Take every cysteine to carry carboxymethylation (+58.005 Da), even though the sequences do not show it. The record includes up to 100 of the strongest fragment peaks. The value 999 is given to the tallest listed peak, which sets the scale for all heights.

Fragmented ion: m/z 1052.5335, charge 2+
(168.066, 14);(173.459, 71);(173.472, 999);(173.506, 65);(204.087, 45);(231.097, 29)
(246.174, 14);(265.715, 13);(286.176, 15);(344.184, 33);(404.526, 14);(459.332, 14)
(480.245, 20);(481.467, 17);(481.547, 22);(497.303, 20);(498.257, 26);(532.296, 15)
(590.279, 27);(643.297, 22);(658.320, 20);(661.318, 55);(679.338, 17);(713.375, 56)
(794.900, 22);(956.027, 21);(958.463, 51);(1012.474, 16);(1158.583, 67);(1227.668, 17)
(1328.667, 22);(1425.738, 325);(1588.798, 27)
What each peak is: 497.303 is y5; 658.320 is y6; 958.463 is y9; 1158.583 is y11; 1328.667 is y13; 1425.738 is y14; 713.375 is y14++; 1588.798 is y15; 794.900 is y15++; 231.097 is b2; 344.184 is b3; 679.338 is b6; 498.257 is b5-H2O; 661.318 is b6-H2O; 286.176 is internal LAT
Leading candidate: TELATYPGITVSNVCPGPVK (90%)
Modified residues: only the fixed ones; Chemical formula: C93H150N22O31S; Calculated monoisotopic mass: 2103.0558 Da; Precursor mass error: -1.6 ppm; Explained intensity: 36%; Backbone bonds with an ion: 9 of 19; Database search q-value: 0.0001; Protein: Dehydrogenase/reductase 7 (DHRS7, A0A8D0SZ12); Location: 219-238; Protein's organism: Sus scrofa; Residues the ladder does not order: T1-E2, A4-T5, G8-I9, T10-V11, S12-V14, P16-K20

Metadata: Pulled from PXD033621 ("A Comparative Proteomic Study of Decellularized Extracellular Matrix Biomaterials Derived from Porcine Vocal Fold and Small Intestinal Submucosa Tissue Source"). The sample was taken from Sus scrofa. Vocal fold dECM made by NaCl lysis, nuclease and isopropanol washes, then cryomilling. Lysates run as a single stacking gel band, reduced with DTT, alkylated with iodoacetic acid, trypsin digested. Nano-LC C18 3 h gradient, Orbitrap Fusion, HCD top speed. Digestion was done with trypsin. Recorded on Orbitrap Fusion.